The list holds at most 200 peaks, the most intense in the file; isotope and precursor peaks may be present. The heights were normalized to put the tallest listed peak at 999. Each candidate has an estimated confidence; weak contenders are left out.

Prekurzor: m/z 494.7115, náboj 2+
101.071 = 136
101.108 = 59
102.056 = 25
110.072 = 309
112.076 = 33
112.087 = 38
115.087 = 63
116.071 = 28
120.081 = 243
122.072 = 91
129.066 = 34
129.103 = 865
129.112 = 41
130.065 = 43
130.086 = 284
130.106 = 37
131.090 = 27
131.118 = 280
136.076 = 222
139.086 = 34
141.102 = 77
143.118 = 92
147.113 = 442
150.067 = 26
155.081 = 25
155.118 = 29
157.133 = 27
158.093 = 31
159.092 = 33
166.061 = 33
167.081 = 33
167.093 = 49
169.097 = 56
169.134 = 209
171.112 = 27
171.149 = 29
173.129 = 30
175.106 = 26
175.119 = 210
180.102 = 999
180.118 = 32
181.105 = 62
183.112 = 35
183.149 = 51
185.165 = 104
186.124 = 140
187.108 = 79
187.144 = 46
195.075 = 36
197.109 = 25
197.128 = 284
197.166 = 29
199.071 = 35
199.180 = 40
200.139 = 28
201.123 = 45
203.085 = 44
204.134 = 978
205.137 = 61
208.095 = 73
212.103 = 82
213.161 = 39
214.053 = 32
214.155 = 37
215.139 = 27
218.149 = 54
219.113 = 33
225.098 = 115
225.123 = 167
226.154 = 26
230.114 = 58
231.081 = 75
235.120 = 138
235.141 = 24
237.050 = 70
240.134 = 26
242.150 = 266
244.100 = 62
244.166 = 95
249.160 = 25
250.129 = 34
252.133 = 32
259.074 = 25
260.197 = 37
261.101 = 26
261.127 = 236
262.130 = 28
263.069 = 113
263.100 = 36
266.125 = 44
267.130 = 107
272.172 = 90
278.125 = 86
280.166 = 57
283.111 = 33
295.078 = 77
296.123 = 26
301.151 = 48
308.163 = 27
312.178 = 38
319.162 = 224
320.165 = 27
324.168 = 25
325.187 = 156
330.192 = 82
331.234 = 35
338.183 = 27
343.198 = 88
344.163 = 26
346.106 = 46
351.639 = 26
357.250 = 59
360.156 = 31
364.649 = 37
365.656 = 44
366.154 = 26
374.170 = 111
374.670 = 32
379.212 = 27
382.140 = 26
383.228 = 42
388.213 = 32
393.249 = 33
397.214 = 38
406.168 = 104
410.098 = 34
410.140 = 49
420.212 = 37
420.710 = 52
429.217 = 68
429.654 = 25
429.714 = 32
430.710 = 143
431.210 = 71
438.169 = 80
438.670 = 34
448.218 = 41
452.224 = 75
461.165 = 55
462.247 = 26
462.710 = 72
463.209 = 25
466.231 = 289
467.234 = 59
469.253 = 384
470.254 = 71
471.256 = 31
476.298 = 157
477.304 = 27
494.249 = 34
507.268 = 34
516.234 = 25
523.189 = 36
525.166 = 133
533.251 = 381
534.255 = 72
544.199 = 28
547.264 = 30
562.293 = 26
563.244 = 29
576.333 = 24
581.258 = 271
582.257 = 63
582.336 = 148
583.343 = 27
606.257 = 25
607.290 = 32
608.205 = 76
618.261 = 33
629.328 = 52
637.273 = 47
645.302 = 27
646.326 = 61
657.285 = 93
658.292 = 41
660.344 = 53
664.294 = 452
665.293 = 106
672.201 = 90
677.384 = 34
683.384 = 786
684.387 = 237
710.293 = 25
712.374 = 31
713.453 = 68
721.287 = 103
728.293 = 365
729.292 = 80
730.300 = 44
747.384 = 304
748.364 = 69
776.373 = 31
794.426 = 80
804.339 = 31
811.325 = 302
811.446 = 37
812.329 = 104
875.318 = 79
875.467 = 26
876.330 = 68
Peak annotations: 147.11 y1 +K, 204.13 y2 +G, 319.16 y3 +D, 466.23 y4 +F, 581.26 y5 +D, 728.29 y6 +M(ox), 364.65 y6^2, 438.17 y7^2 +M(ox), 261.13 b2 +LM(ox), 523.19 b4 +M(ox)D, 129.10 y1-H2O, 130.09 y1-NH3, 186.12 y2-H2O, 187.11 y2-NH3, 301.15 y3-H2O, 448.22 y4-H2O, 563.24 y5-H2O, 664.29 y6-CH4SO, 811.33 y7-CH4SO, 406.17 y7-CH4SO^2, 429.65 y7-NH3^2, 197.13 b2-CH4SO, 344.16 b3-CH4SO, 606.26 b5-CH4SO, 721.29 b6-CH4SO, 462.71 precursor-CH4SO^2, 410.14 int(M(ox)DF), 525.17 int(M(ox)DFD), 101.11 imm K, 120.08 imm F, 131.09 y1-NH3 M+1, 205.14 y2 M+1, 262.13 b2 M+1, 320.17 y3 M+1, 438.67 y7^2 M+1, 463.21 precursor-CH4SO^2 M+1, 467.23 y4 M+1, 582.26 y5 M+1, 665.29 y6-CH4SO M+1, 729.29 y6 M+1, 730.30 y6 M+2, 812.33 y7-CH4SO M+1
Candidates, best first:
1. LM(ox)M(ox)DFDGK: 99%
PTMs: oxidation on M2 and oxidation on M3 | Monoisotopic mass: 987.4042 Da | Precursor mass error: +4.3 ppm | Cleavages seen: 7 of 7 | Protein: RNA-binding protein 47 (RBM47, A0AV96) | Location: 102-109 | Protein's organism: Homo sapiens

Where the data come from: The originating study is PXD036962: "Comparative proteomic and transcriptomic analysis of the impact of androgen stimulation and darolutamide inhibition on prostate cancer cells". This sample is of Homo sapiens origin. Conditions of this sample: strain: VCaP; material: prostate cancer cell line. The peptides result from digestion with trypsin. Acquired on Q Exactive Plus with HCD.